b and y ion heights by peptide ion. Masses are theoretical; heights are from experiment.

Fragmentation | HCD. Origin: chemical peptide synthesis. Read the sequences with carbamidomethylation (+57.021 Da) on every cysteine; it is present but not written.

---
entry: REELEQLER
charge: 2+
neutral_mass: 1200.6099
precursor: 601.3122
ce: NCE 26
mz: [175.119, 286.151, 304.162, 415.194, 449.735, 528.278, 545.304, 657.320, 674.347, 785.379, 787.431, 898.463, 916.473, 1027.505, 1045.516]
rel_int: [1.000, 0.110, 0.030, 0.240, 0.030, 0.120, 0.360, 0.450, 0.030, 0.170, 0.270, 0.190, 0.110, 0.740, 0.260]
annotation: ["y_1", "b_2", "y_2", "b_3", "b_7 2+", "b_4", "y_4", "b_5", "y_5", "b_6", "y_6", "b_7", "y_7", "b_8", "y_8"]

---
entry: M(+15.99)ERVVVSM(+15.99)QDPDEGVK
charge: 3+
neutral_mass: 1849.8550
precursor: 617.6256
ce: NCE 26
mz: [147.113, 246.181, 277.085, 303.203, 316.165, 322.666, 365.699, 380.180, 409.215, 432.245, 433.186, 444.209, 482.733, 517.727, 532.255, 546.762, 547.272, 561.243, 604.276, 610.777, 631.323, 644.325, 730.392, 759.352, 787.896, 803.348, 817.424, 852.882, 887.411, 964.459, 1034.446, 1092.518, 1121.478, 1207.545, 1220.546]
rel_int: [0.080, 0.010, 0.010, 0.060, 0.100, 0.130, 0.110, 0.020, 0.100, 0.110, 0.030, 0.060, 0.080, 0.180, 0.080, 0.070, 0.050, 0.240, 0.140, 0.060, 0.510, 1.000, 0.850, 0.450, 0.020, 0.030, 0.240, 0.020, 0.380, 0.170, 0.060, 0.010, 0.130, 0.040, 0.010]
annotation: ["y_1", "y_2", "b_2", "y_3", "b_5 2+", "y_6 2+", "b_6 2+", "y_7 2+", "b_7 2+", "y_4", "b_3", "y_8 2+", "b_8 2+", "y_9 2+", "b_4", "b_9 2+", "y_5", "y_10 2+", "b_10 2+", "y_11 2+", "b_5", "y_6", "b_6", "y_7", "y_14 2+", "b_14 2+", "b_7", "b_15 2+", "y_8", "b_8", "y_9", "b_9", "y_10", "b_10", "y_11"]

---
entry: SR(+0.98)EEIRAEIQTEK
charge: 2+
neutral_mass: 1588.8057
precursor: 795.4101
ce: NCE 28
mz: [147.113, 245.124, 276.155, 374.167, 377.203, 505.262, 543.283, 544.309, 607.312, 608.830, 618.346, 657.836, 673.352, 747.388, 818.425, 972.474, 974.527, 1085.559, 1087.611, 1213.617, 1216.653, 1314.665, 1345.696, 1443.707]
rel_int: [0.660, 0.200, 0.420, 0.060, 1.000, 0.300, 0.060, 0.200, 0.090, 0.260, 0.410, 0.080, 0.410, 0.110, 0.200, 0.490, 0.240, 0.570, 0.170, 0.720, 0.080, 0.350, 0.310, 0.460]
annotation: ["y_1", "b_2", "y_2", "b_3", "y_3", "y_4", "b_9 2+", "y_9 2+", "b_10 2+", "y_10 2+", "y_5", "b_11 2+", "y_11 2+", "y_6", "y_7", "b_8", "y_8", "b_9", "y_9", "b_10", "y_10", "b_11", "y_11", "b_12"]

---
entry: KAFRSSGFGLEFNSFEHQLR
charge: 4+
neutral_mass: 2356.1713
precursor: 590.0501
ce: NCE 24
mz: [175.119, 277.164, 288.203, 415.219, 416.262, 441.235, 469.746, 515.757, 526.288, 553.320, 589.291, 590.809, 653.812, 664.343, 682.363, 690.666, 710.354, 720.020, 721.365, 734.394, 738.865, 743.699, 764.881, 829.432]
rel_int: [0.010, 0.040, 0.010, 0.010, 0.040, 0.040, 0.010, 0.040, 0.050, 0.040, 0.130, 1.000, 0.100, 0.030, 0.060, 0.020, 0.050, 0.060, 0.020, 0.010, 0.070, 0.290, 0.030, 0.030]
annotation: ["y_1", "y_4 2+", "y_2", "y_6 2+", "y_3", "b_8 2+", "b_9 2+", "y_8 2+", "b_10 2+", "y_4", "y_9 2+", "b_11 2+", "y_10 2+", "b_12 2+", "y_5", "b_18 3+", "y_11 2+", "y_18 3+", "b_13 2+", "b_7", "y_12 2+", "y_19 3+", "b_14 2+", "y_6"]

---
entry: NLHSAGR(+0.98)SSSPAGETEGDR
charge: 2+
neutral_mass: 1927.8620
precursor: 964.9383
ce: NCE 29
mz: [175.119, 365.193, 452.225, 523.262, 577.258, 580.284, 763.322, 851.375, 931.412, 1018.444, 1105.476, 1192.508, 1406.614, 1477.651, 1564.683]
rel_int: [0.270, 0.660, 0.330, 0.190, 0.240, 0.090, 0.070, 1.000, 0.580, 0.320, 0.280, 0.940, 0.260, 0.220, 0.270]
annotation: ["y_1", "b_3", "b_4", "b_5", "y_5", "b_6", "y_7", "y_17 2+", "y_9", "y_10", "y_11", "y_12", "y_14", "y_15", "y_16"]

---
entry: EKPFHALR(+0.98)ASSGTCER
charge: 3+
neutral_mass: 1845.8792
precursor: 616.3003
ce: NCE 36
mz: [175.119, 258.145, 283.124, 464.192, 565.240, 622.261, 639.325, 673.318, 692.354, 709.293, 795.378, 796.325, 823.446, 867.362, 1024.448, 1137.532, 1208.569]
rel_int: [0.280, 0.020, 0.020, 0.160, 0.140, 0.540, 0.030, 0.020, 0.130, 0.620, 0.030, 0.810, 0.020, 1.000, 0.080, 0.060, 0.070]
annotation: ["y_1", "b_2", "y_4 2+", "y_3", "y_4", "y_5", "b_5", "y_12 2+", "b_13 2+", "y_6", "y_14 2+", "y_7", "b_7", "y_8", "y_9", "y_10", "y_11"]

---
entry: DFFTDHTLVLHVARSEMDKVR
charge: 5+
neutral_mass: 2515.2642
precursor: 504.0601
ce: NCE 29
mz: [263.103, 402.282, 443.235, 513.952, 546.285, 585.330, 595.819, 631.016, 664.349, 669.358, 703.041, 720.891, 770.425, 826.967, 877.491]
rel_int: [0.310, 0.100, 0.440, 0.110, 0.400, 0.280, 1.000, 0.250, 0.840, 0.480, 0.410, 0.340, 0.150, 0.110, 0.250]
annotation: ["b_2", "y_3", "y_11 3+", "y_13 3+", "y_9 2+", "y_15 3+", "y_10 2+", "y_16 3+", "y_11 2+", "y_17 3+", "y_18 3+", "y_12 2+", "y_13 2+", "y_14 2+", "y_15 2+"]

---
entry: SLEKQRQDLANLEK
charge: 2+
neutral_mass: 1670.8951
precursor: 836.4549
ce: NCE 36
mz: [147.113, 201.123, 276.155, 389.239, 493.257, 586.320, 642.339, 687.404, 763.402, 985.506, 1098.590, 1169.627, 1283.670]
rel_int: [0.870, 0.830, 0.770, 0.310, 0.210, 0.230, 0.620, 0.400, 0.330, 1.000, 0.280, 0.300, 0.750]
annotation: ["y_1", "b_2", "y_2", "y_3", "b_8 2+", "b_5", "b_11 2+", "y_6", "b_13 2+", "b_8", "b_9", "b_10", "b_11"]

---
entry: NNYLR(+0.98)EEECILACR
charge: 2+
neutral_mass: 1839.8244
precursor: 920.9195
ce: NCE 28
mz: [175.119, 229.093, 335.150, 392.156, 406.187, 505.241, 519.271, 632.355, 792.385, 921.428, 1050.471, 1179.513, 1336.598, 1449.682]
rel_int: [0.050, 0.580, 0.240, 0.890, 0.410, 0.140, 0.290, 0.140, 0.260, 0.340, 0.500, 1.000, 0.300, 0.140]
annotation: ["y_1", "b_2", "y_2", "b_3", "y_3", "b_4", "y_4", "y_5", "y_6", "y_7", "y_8", "y_9", "y_10", "y_11"]